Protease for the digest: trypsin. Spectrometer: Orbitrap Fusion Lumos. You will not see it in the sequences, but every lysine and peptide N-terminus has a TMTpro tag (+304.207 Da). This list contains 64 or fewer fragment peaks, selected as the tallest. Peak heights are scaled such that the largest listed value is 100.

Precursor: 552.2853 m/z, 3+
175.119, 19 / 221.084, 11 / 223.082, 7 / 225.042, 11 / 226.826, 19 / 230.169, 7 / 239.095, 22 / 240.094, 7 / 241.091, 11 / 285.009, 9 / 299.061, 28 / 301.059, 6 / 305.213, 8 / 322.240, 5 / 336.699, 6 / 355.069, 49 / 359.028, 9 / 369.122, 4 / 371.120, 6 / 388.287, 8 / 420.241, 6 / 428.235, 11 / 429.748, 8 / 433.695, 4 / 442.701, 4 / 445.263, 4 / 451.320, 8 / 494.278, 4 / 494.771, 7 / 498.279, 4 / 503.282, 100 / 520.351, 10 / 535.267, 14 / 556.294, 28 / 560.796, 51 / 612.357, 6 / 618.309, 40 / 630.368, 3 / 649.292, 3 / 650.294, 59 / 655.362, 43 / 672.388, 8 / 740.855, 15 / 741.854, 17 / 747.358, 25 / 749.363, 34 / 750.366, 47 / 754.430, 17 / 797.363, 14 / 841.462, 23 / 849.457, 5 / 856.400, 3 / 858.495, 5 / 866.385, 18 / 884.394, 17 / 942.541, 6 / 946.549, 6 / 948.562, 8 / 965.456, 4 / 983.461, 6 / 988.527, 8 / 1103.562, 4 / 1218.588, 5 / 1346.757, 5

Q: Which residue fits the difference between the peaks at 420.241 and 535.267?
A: Between the peaks lies a gap of 115.026, matching aspartate (D), for which the residue mass is 115.027.

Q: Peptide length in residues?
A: Residue count: 11.

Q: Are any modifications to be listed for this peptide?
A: Modifications to report: none.

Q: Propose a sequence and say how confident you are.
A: {"DDDFSVVQNRR": "99%"}

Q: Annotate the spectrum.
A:
503.282,y8 2+
650.294,b3
560.796,y9 2+
655.362,y5-NH3
618.309,y10 2+
556.294,y4-NH3
841.462,y7-NH3
175.119,y1
866.385,b5-H2O
884.394,b5
754.430,y6-NH3
797.363,b4
535.267,b2
428.235,y3-NH3
305.213,intact tag
672.388,y5
429.748,y7 2+
988.527,y8-NH3
494.771,y8-NH3 2+
983.461,b6
336.699,y5 2+
420.241,b1
1218.588,y10-NH3
858.495,y7
494.278,y8-H2O 2+
498.279,int VQNR
965.456,b6-H2O
1103.562,y9-NH3
445.263,y3
856.400,a5

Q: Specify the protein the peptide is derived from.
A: Outer membrane protein beta-barrel domain-containing protein (Bd1475, Q6MMZ4), residues 48 to 58.

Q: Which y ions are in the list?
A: y1, y3, y5, y7, y8, y9 and y10.

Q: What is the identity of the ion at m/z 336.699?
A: The ion observed at m/z 336.699 is y5 2+. It represents the last 5 residues (VQNRR), charge 2+.

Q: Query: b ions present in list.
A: b1, b2, b3, b4, b5 and b6.